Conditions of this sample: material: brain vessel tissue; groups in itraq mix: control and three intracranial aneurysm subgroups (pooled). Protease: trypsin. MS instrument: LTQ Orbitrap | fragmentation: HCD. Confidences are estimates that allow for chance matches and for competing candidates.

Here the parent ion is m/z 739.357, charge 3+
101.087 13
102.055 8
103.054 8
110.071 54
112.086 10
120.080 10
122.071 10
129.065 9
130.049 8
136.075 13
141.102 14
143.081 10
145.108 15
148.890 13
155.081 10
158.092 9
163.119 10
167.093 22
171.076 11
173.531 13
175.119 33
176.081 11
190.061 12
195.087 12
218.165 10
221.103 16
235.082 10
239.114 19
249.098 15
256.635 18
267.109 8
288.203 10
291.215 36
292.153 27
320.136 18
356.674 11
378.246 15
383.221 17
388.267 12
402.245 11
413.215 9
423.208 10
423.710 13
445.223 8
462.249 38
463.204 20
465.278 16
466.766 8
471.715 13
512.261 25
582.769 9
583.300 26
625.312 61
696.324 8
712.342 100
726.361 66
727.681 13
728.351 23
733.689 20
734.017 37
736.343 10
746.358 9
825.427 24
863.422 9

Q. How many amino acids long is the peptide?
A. Peptide length = 17 residues.

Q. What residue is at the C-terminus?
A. Arginine, written R.

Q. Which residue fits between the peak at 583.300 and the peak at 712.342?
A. That is a gap of 129.042, so it matches glutamate (E) (residue mass 129.043).

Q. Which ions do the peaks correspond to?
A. y1 +R = 175.119, y2 +I = 288.203, y3 +C(+71.04) = 462.249, y4 +Y = 625.312, y5 +T = 726.361, y6 +H = 863.422, y11(2+) = 696.324, b2 +(+144.10)-TH = 383.221, b3 +E = 512.261, b3(2+) = 256.635, b4 +A = 583.300, b4(2+) = 292.153, b5 +E = 712.342, b5(2+) = 356.674, b6 +I = 825.427, b6(2+) = 413.215, y1-NH3 = 158.092, y3-NH3 = 445.223, y6-H2O(2+) = 423.208, a1 = 218.165, parent-NH3(3+) = 733.689, internal HT-H2O = 221.103, internal HT = 239.114, internal HE-H2O = 249.098, internal HE = 267.109, Imm-E = 102.055, Imm-H = 110.071, Imm-R-NH3 = 112.086, Imm-Y = 136.075, cleaved tag = 145.108, parent-NH3(3+) 13C = 734.017

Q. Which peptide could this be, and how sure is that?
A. (+144.10)-THEAEIVEGENHTYC(+71.04)IR (90%)

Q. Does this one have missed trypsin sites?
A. It has none.

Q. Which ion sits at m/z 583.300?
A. The identity of the m/z 583.300 peak is b4: the first 4 residues (THEA), charge 1+.

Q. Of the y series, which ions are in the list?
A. y1, y2, y3, y4, y5, y6 and y11.

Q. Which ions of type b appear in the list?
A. b2, b3, b4, b5 and b6.